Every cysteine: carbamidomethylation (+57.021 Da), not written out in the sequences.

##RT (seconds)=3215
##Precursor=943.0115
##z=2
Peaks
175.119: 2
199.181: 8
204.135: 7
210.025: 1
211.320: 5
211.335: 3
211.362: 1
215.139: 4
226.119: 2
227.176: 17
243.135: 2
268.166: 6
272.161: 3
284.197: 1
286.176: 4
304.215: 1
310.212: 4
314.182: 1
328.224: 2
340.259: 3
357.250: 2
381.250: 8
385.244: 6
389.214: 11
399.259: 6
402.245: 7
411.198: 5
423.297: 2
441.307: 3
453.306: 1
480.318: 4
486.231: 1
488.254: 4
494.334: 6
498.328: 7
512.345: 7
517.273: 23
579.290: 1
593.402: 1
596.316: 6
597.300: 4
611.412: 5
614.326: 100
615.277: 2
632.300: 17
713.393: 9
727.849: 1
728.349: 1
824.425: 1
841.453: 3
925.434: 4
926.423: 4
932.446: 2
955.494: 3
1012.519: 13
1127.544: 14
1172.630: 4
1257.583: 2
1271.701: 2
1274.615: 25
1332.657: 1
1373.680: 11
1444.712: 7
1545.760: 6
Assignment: LLLTAVFDGNQVPQGQGK
Match confidence: almost certain, 99%
PTMs: none; Molecular formula: C84H137N23O26; Theoretical neutral mass: 1884.0105 Da; Explained intensity: 79%; Cleavages seen: 14 of 17; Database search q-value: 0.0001; Measured neutral mass: 1884.008 Da
Labelled peaks: {"y(2)": 204.135, "y(4)": 389.214, "y(5)": 517.273, "y(6)": 614.326, "y(7)": 713.393, "y(8)": 841.453, "y(9)": 955.494, "y(10)": 1012.519, "y(11)": 1127.544, "y(12)": 1274.615, "y(13)": 1373.680, "y(14)": 1444.712, "y(15)": 1545.760, "b(2)": 227.176, "b(3)": 340.259, "b(4)": 441.307, "b(5)": 512.345, "b(6)": 611.412, "b(11)": 1172.630, "b(12)": 1271.701, "y(3)-H2O": 314.182, "y(6)-NH3": 597.300, "y(8)-NH3": 824.425, "y(12)-NH3": 1257.583, "b(4)-H2O": 423.297, "b(5)-H2O": 494.334, "b(6)-H2O": 593.402, "a(2)": 199.181, "internal LT": 215.139, "internal PQ": 226.119, "internal LTA-H2O": 268.166, "internal TAV": 272.161, "internal LTA": 286.176, "internal LLT-H2O": 310.212, "internal LLT": 328.224, "internal LTAV": 385.244, "internal LLTA": 399.259, "internal PQGQ": 411.198}

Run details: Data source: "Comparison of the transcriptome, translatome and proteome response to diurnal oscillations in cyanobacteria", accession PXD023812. Biological source: Synechocystis sp. PCC 6803 substr. GT-I. The sample: strain: PCC 6803 substrain GT-I; material: cells; medium: BG-11; setting: turbidostat photobioreactor, artificial day-night light regime, 7% CO2. For digestion, trypsin was used. How were the spectra acquired? On Q Exactive HF, using HCD.